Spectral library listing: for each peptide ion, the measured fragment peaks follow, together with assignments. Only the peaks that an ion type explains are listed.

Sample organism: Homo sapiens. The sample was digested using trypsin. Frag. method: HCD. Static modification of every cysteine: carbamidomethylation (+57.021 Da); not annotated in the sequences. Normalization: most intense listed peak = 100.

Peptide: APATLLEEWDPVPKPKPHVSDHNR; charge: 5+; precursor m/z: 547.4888
706.380 <100>[y12(2+)] 159.091 <60>[Imm-W]
169.133 <57>[int PV-CO] 593.807 <54>[y10(2+)]
536.630 <54>[y14(3+)] 102.055 <44>[Imm-E]
226.155 <41>[int PK] 804.443 <41>[y14(2+)]
471.256 <36>[y12(3+)] 454.266 <33>[b5]
481.233 <24>[y8(2+)] 197.128 <23>[int PV]
426.219 <22>[y3] 252.134 <22>[int PAT-H2O]
436.254 <19>[b5-H2O] 961.456 <19>[y8]
574.973 <15>[y15(3+)] 567.350 <13>[b6]
169.097 <13>[b2] 383.228 <13>[int PATL]
270.146 <13>[int PAT] 636.998 <12>[y16(3+)]
213.087 <12>[int DP]
Confidence: secure

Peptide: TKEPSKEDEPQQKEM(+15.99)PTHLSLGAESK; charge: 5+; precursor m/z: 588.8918
129.102 <100>[y1-H2O] 691.364 <45>[y7]
234.145 <44>[y2] 230.150 <32>[b2]
359.193 <29>[b3] 632.985 <25>[y17(3+)]
804.439 <18>[y8] 604.334 <17>[y6]
491.249 <16>[y5] 110.072 <16>[Imm-H]
216.134 <13>[y2-H2O] 585.695 <12>[parent-NH3(5+) iso1]
585.283 <11>[parent-H2O(5+)] 341.183 <10>[b3-H2O]
757.359 <10>[y20(3+)] 147.113 <10>[y1]
585.494 <10>[parent-NH3(5+)] 585.891 <9>[parent-NH3(5+) iso2]
571.273 <9>[b10(2+)] 570.308 <9>[y11(2+)]
708.342 <8>[y13(2+)]
Confidence: secure

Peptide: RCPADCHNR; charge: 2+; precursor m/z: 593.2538
586.251 <100>[y4] 600.255 <99>[b5]
584.740 <74>[parent-NH3(2+)] 869.367 <69>[y7]
175.119 <56>[y1] 157.109 <30>[y1-H2O]
1029.400 <27>[y8] 760.286 <26>[b6]
583.229 <25>[b5-NH3] 300.112 <21>[b2-NH3]
317.139 <18>[b2] 569.224 <16>[y4-NH3]
1011.386 <15>[b8] 897.345 <12>[b7]
272.135 <12>[y2-NH3] 289.160 <10>[y2]
298.097 <10>[int CH] 515.202 <10>[y8(2+)]
258.091 <9>[int CP] 852.337 <9>[y7-NH3]
426.219 <9>[y3] 289.147 <9>[a2]
772.317 <7>[y6] 506.694 <7>[y8-NH3(2+)]
449.175 <7>[b7(2+)] 584.252 <7>[parent-H2O(2+)]
Confidence: secure

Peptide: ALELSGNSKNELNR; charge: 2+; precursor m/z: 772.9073
1118.560 <100>[y10] 1031.529 <78>[y9]
185.129 <73>[b2] 157.134 <65>[a2]
314.172 <63>[b3] 645.334 <38>[y5]
860.464 <37>[y7] 616.326 <33>[y11(2+)]
559.783 <29>[y10(2+)] 1231.650 <27>[y11]
1101.527 <25>[y10-NH3] 974.503 <24>[y8]
402.248 <22>[y3] 175.120 <21>[y1]
680.850 <20>[y12(2+)] 531.293 <18>[y4]
764.396 <14>[parent-NH3(2+)] 671.848 <13>[y12-H2O(2+)]
243.135 <12>[int LE] 672.336 <12>[y12-NH3(2+)]
1360.694 <11>[y12] 289.162 <11>[y2]
628.306 <11>[y5-NH3] 215.140 <9>[int LE-CO]
516.268 <9>[y9(2+)] 1100.549 <8>[y10-H2O]
272.136 <8>[y2-NH3] 763.901 <5>[parent-H2O(2+)]
607.816 <4>[y11-NH3(2+)] 427.256 <4>[b4]
551.270 <4>[y10-NH3(2+)] 957.475 <3>[y8-NH3]
Confidence: secure